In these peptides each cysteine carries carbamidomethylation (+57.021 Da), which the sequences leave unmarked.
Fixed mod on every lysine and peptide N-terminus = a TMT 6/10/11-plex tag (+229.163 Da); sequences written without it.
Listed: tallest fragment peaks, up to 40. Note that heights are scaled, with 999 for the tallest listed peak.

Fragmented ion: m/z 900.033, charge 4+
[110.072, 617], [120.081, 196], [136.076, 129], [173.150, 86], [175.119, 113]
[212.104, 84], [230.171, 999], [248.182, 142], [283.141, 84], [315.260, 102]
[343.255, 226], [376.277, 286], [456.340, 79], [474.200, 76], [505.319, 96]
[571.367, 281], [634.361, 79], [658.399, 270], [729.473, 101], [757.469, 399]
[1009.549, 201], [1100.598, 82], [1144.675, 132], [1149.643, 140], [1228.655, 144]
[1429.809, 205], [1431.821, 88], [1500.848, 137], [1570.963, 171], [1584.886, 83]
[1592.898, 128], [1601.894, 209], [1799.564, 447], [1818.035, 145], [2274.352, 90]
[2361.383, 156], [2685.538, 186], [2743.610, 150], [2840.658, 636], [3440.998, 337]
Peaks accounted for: 376.277 y1 +K | 505.319 y2 +E | 634.361 y3 +E | 2274.352 y13 | 2361.383 y14 +S | 2743.610 y18 | 2840.658 y19 +P | 343.255 b1 +L | 456.340 b2 +L | 571.367 b3 +D | 658.399 b4 +S | 757.469 b5 +V | 315.260 a1 | 729.473 a5 | 110.072 immonium H | 120.081 immonium F | 230.171 cleaved tag
Leading candidate: LLDSVPPTAISHFKQSAEKLIEEK (90%)
PTMs: only the fixed ones; Elemental formula: C153[13C]16H278N34[15N]4O46; Calculated mass: 3596.1001 Da; Cleavages seen: 11 of 23; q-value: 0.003; Order not shown by the fragments: P7-I10, H12-I21

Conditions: Organism(s): Homo sapiens. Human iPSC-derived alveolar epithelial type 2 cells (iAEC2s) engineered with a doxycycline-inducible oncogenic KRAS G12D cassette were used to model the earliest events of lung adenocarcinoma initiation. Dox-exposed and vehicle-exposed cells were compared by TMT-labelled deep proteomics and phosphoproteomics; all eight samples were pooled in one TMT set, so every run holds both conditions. Conditions of this sample: strain: iPSC line with NKX2-1 GFP and SFTPC tdTomato reporters; material: iPSC-derived alveolar epithelial type 2 cells; genotype: doxycycline-inducible KRAS G12D in AAVS1; extract: whole proteome; tmt mix: doxycycline vs vehicle. Cleaved with trypsin. Instrument for these spectra: Q Exactive HF-X. Charge deconvolution was applied to those fragments whose charge was readable.